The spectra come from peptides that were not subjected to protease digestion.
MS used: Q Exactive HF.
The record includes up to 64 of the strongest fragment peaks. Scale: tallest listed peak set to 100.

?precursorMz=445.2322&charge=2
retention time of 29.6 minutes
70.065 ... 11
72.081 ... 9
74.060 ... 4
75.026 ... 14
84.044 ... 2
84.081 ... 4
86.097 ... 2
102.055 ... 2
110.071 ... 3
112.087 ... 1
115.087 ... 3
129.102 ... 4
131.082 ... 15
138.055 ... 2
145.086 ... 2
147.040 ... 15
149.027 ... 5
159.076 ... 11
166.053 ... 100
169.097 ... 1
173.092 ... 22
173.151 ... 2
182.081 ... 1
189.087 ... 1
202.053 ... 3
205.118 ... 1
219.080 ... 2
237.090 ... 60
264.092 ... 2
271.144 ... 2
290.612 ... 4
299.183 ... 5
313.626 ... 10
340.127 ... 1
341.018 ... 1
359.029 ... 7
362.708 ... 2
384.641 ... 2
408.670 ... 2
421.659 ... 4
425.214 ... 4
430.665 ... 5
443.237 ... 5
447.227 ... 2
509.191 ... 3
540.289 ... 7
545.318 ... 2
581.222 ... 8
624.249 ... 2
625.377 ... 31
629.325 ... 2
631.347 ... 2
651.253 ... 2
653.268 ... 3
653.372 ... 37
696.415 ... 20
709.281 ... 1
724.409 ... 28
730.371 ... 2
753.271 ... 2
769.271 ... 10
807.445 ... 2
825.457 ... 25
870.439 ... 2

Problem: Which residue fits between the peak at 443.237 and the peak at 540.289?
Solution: Delta = 97.052; match: proline (P) (residue mass 97.053).

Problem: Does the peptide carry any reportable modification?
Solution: Yes, it carries oxidation on M9.

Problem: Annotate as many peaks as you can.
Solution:
166.053 y1+ +M(+15.99)
237.090 y2+ +A
447.227 y4+ +PL
299.183 b3+ +AAR
443.237 b5+ +SG
540.289 b6+ +P
653.372 b7+ +L
724.409 b8+ +A
362.708 b8++
102.055 y1-CH4SO+
173.092 y2-CH4SO+
219.080 y2-H2O+
115.087 a2+
625.377 a7+
696.415 a8+
70.065 immonium P
86.097 immonium L/I
112.087 immonium R-NH3

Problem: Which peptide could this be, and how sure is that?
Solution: AARSGPLAM(+15.99)
P(correct): 99%